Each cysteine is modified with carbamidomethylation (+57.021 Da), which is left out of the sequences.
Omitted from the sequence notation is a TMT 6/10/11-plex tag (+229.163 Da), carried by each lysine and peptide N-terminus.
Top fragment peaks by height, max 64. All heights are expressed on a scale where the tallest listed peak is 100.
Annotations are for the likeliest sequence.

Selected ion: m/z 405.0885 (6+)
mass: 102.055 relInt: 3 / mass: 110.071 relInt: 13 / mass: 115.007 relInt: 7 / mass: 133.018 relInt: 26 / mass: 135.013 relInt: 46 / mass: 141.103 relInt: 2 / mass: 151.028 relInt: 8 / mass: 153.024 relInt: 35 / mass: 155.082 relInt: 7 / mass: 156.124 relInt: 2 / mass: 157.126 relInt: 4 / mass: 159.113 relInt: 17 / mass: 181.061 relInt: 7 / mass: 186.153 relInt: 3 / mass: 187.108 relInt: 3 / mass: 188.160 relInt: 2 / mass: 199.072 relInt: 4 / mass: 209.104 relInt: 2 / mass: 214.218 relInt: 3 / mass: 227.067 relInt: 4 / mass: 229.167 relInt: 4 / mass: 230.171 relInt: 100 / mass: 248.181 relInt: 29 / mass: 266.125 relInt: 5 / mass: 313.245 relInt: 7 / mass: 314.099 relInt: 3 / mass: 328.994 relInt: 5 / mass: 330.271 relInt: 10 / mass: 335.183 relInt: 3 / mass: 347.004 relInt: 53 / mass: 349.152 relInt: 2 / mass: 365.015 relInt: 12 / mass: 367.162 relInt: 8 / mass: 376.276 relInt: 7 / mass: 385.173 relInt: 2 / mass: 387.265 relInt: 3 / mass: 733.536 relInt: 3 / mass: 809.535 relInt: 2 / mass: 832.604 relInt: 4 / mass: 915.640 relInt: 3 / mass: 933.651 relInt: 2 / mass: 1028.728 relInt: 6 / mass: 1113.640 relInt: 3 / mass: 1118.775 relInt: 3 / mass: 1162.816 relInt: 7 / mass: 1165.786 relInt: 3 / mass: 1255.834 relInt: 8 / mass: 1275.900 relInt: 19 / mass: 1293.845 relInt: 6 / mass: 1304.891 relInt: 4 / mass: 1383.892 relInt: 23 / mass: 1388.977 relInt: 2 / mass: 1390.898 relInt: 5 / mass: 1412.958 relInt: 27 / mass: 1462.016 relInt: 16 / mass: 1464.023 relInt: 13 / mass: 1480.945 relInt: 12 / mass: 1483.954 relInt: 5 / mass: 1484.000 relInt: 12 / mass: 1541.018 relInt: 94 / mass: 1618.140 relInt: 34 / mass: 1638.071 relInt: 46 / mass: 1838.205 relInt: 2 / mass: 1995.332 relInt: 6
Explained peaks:
376.276,y1+ +K
733.536,y2+ +K
832.604,y3+ +V
933.651,y4+ +T
915.640,y4-H2O+
1028.728,y5-H2O+
1165.786,y6-H2O+
1293.845,y8-H2O+
1390.898,y9-H2O+
102.055,imm(E)
110.071,imm(H)
230.171,tag ion
ID: EDSVKPGAHLTVKK
Confidence: fairly confident
Mods: only the fixed ones
Share of listed intensity explained: 19%
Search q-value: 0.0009
Protein: Heterogeneous nuclear ribonucleoprotein A3 (HNRNPA3, P51991)
Organism: Homo sapiens
Precursor neutral mass: 2424.487 Da
Stretches of unproven order: E1-L10

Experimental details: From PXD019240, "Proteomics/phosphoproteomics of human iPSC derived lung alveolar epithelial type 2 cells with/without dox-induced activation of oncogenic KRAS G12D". Source organism: Homo sapiens. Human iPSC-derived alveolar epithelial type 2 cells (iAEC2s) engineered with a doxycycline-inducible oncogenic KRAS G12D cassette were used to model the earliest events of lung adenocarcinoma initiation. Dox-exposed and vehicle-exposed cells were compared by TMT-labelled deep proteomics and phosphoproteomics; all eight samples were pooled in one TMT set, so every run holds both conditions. The sample: strain: iPSC line with NKX2-1 GFP and SFTPC tdTomato reporters; material: iPSC-derived alveolar epithelial type 2 cells; genotype: doxycycline-inducible KRAS G12D in AAVS1; extract: whole proteome; tmt mix: doxycycline vs vehicle. Digestion protease: trypsin. Run on Q Exactive HF-X. Fragment peaks have been charge-reduced to 1+ wherever their charge could be determined.